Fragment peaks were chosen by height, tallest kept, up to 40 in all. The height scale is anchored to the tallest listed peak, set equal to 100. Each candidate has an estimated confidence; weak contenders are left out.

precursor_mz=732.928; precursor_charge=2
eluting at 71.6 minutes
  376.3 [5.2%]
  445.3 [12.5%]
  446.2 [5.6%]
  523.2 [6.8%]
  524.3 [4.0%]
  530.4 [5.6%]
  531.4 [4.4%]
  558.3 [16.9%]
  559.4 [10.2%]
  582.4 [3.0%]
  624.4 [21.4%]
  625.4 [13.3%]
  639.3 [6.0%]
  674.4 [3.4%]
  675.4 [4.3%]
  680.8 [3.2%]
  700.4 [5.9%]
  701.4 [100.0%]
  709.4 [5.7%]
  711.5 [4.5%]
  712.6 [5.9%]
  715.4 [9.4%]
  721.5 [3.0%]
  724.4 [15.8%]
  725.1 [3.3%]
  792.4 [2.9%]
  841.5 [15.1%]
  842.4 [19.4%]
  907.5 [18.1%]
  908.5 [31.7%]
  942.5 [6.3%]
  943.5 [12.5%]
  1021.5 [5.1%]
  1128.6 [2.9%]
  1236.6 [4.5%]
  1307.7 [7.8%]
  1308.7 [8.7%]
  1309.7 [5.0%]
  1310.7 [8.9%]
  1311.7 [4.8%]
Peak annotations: 376.3 (y1 +K[+229.1629]), 624.4 (y3 +FT), 907.5 (y6 +PAD), 445.3 (b2 +[+229.1629]-SQ), 558.3 (b3 +L), 841.5 (b6 +PAD), 721.5 (y4-18), 792.4 (y5-18), 709.4 (b5-17), 530.4 (a3)
Proposed peptide: [+229.1629]-SQLPADFTK[+229.1629]
Confidence: high
Modified residues: a TMT 6/10/11-plex tag on the N-terminus and a TMT 6/10/11-plex tag on K9; Elemental formula: C61[13C]8H111N13[15N]2O19; Monoisotopic mass: 1463.8390 Da; Protein: Isoform 2 of Rap guanine nucleotide exchange factor 2 (RAPGEF2, Q9Y4G8-2); Location: 180-188; Protein's organism: Homo sapiens; Precursor neutral mass: 1463.841 Da

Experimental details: The origin of the sample is Homo sapiens. Proteins were proteolysed with trypsin. Measured on Orbitrap Fusion Lumos (CID). Fragment masses are of low resolution, good to about 0.5 m/z.